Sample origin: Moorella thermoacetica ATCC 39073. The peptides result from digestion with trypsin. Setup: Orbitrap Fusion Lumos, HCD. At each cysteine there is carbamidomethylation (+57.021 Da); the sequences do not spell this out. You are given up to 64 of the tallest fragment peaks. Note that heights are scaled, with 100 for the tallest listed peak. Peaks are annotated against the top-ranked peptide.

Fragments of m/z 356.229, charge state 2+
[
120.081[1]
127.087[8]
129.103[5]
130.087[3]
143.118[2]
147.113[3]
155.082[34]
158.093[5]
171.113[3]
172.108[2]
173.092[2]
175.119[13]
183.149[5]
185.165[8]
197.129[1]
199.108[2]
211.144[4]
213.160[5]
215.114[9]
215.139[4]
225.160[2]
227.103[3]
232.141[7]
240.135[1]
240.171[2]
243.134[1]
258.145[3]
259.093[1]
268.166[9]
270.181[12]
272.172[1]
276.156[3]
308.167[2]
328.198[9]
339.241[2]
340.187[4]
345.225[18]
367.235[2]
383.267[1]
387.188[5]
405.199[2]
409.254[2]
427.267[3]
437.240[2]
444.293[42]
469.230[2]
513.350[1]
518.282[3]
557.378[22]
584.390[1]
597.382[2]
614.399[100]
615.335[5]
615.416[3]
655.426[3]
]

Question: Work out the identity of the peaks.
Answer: a2 = 127.087, int(GI-CO) = 143.118, b2 = 155.082, y1-NH3 = 158.093, int(GI) = 171.113, y1 = 175.119, int(IV-CO) = 185.165, int(IV) = 213.160, y2-NH3 = 215.114, y2 = 232.141, a3 = 240.171, b3 = 268.166, int(GIV) = 270.181, y3-NH3 = 328.198, a4 = 339.241, y3 = 345.225, b4 = 367.235, int(GIVI) = 383.267, y4-NH3 = 427.267, y4 = 444.293, y5 = 557.378, y6 = 614.399

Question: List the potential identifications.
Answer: PGIVIGR
Chance of being right: 0.90